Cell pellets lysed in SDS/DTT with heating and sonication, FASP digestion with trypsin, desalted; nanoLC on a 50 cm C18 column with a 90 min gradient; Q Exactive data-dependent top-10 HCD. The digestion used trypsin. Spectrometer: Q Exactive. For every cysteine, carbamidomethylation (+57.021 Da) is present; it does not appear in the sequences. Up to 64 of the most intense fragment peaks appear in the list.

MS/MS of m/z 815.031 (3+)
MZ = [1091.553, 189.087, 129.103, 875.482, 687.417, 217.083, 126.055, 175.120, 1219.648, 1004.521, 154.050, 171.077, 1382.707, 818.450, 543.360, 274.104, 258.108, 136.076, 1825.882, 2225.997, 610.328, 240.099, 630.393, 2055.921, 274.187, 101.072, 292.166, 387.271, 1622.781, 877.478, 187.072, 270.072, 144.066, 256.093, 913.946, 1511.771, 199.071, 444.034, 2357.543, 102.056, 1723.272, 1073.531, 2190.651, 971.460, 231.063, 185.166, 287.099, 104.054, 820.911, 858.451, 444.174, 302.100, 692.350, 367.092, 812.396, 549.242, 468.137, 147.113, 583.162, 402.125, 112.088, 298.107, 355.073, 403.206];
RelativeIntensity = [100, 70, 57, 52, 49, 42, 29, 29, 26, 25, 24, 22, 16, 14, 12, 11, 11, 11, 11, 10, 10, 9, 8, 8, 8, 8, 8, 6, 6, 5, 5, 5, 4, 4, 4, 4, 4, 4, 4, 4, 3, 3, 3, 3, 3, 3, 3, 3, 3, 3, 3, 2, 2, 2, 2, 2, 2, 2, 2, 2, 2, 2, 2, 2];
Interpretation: SEGNDN[Deamidated]GEQEYKSEGMGSGVIVR [more likely than not]; or SEGN[Deamidated]DNGEQEYKSEGMGSGVIVR [less likely]; or SEGNDNGEQ[Deamidated]EYKSEGMGSGVIVR [less likely]
The peaks do not settle the modification site.
Precursor neutral mass: 2442.071 Da
What each peak is (best match):
y1: 175.12
y2: 274.19
y3: 387.27
y5: 543.36
y6: 630.39
y7: 687.42
y8: 818.45
y9: 875.48
y10: 1004.52
y11: 1091.55
y12: 1219.65
y12 2+: 610.33
y13: 1382.71
y14: 1511.77
y17: 1825.88
y19: 2055.92
b2: 217.08
b3: 274.10
y9-NH3: 858.45
y11-H2O: 1073.53
y15-NH3: 1622.78
b2-H2O: 199.07
b3-H2O: 256.09
a2: 189.09
internal EG: 187.07
internal DN[Deamidated]: 231.06
internal EQ-H2O: 240.10
internal EQ: 258.11
internal GND: 287.10
internal YK: 292.17
internal N[Deamidated]GE: 302.10
internal GNDN[Deamidated]: 402.13
internal GEQE: 444.17
imm(Q): 101.07
imm(E): 102.06
imm(M): 104.05
imm(R-NH3): 112.09
imm(Y): 136.08